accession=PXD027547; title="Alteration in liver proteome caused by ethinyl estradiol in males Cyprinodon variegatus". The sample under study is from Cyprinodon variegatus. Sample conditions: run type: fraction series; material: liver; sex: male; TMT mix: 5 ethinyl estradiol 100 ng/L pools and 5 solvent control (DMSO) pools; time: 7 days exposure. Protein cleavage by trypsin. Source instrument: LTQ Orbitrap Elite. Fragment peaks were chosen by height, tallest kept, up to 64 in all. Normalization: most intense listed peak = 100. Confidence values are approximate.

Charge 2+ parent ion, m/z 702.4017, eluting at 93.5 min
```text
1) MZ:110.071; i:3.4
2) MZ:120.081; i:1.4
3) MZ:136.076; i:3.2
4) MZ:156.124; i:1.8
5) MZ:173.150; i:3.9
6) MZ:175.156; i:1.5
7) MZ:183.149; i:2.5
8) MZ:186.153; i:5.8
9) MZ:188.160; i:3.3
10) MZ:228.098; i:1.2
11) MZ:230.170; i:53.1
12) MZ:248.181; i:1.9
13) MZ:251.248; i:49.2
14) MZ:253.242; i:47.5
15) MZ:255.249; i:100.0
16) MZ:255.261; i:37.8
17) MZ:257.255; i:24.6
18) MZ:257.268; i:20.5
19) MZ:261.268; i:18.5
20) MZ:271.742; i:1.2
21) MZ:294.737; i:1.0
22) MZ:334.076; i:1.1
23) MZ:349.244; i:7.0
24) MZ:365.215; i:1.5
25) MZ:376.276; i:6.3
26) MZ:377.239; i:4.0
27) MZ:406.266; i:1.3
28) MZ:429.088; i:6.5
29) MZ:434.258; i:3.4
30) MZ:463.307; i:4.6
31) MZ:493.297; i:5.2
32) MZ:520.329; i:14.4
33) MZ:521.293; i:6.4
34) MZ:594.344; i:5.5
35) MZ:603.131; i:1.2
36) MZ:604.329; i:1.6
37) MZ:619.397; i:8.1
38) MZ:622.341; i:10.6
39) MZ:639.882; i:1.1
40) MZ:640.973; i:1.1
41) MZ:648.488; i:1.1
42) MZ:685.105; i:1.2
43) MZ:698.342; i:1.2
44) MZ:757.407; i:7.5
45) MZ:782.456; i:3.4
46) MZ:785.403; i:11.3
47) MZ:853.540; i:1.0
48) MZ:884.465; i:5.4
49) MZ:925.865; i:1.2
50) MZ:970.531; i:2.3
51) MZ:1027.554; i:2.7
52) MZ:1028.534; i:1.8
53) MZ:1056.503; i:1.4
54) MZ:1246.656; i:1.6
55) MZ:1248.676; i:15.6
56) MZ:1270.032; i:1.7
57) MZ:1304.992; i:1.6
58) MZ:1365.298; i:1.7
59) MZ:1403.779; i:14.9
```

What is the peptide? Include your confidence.
[+229.1629]-FGSTYVGSK[+229.1629] 0.99

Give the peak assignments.
376.276 (y1) | 463.307 (y2) | 520.329 (y3) | 619.397 (y4) | 782.456 (y5) | 970.531 (y7) | 1027.554 (y8) | 377.239 (b1) | 434.258 (b2) | 521.293 (b3) | 622.341 (b4) | 785.403 (b5) | 884.465 (b6) | 1028.534 (b8) | 604.329 (b4-H2O) | 349.244 (a1) | 406.266 (a2) | 493.297 (a3) | 594.344 (a4) | 757.407 (a5) | 120.081 (imm. F) | 136.076 (imm. Y) | 230.170 (whole tag)

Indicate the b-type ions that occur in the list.
b1, b2, b3, b4, b5, b6 and b8.

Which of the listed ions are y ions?
y1, y2, y3, y4, y5, y7 and y8.

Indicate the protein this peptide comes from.
Translocase of outer mitochondrial membrane 40 homolog (yeast) (A0A3Q2D2V1), residues 112 to 120.

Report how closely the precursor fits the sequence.
Error in ppm: +1.9 (calculated m/z 702.4004).